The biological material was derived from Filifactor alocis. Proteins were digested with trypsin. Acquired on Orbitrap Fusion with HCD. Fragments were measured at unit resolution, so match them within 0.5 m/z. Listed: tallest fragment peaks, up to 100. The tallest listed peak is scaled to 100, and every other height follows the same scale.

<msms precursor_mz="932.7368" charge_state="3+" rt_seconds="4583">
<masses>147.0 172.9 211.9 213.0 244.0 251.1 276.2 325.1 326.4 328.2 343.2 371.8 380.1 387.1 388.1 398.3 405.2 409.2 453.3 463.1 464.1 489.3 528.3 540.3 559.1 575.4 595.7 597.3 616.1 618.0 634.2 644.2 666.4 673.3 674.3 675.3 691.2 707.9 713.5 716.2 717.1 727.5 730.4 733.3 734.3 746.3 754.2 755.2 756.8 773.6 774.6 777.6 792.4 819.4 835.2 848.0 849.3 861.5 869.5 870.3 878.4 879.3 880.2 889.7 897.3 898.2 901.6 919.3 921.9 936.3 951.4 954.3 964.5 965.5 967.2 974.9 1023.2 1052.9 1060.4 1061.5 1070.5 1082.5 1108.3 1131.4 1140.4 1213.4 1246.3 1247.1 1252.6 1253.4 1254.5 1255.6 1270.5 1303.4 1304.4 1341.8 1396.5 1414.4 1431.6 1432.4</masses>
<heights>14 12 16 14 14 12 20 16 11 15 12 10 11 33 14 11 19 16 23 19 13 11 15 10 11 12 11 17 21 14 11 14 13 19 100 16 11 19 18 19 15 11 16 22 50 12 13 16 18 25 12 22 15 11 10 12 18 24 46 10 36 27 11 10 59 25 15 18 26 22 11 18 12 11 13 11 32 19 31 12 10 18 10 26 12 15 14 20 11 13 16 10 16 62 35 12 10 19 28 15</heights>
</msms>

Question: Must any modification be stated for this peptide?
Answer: No, there is none to report.

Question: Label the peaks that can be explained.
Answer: b14-H2O++ at 674.3; y11+ at 1303.4; y7+ at 897.3; y6+ at 734.3; y15++ at 878.4; y11+ M+1 at 1304.4; y3-H2O+ or b9-H2O++ at 387.1; b20-H2O++ or b11-H2O+ at 1023.2; y8+ at 1060.4; y12+ at 1431.6; y16++ at 921.9; y9+ at 1131.4; y7+ M+1 at 898.2; b10-H2O+ at 936.3; b7-NH3+ at 616.1; y2+ at 276.2; y3+ at 405.2; y6-H2O+ or y12++ at 716.2; b10+ at 954.3; y19++ at 1082.5; y12+ M+1 at 1432.4; y1+ at 147.0; b2+ at 172.9; y8+ M+1 at 1061.5

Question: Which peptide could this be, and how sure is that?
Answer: GDNTGGMGTYSPNLQGDAYYSEIEEK
ID confidence: near certain

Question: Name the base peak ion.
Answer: m/z 674.3 is labelled b14-H2O++, which refers to the first 14 residues (GDNTGGMGTYSPNL), charge 2+ after loss of water.

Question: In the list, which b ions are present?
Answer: b2 and b10.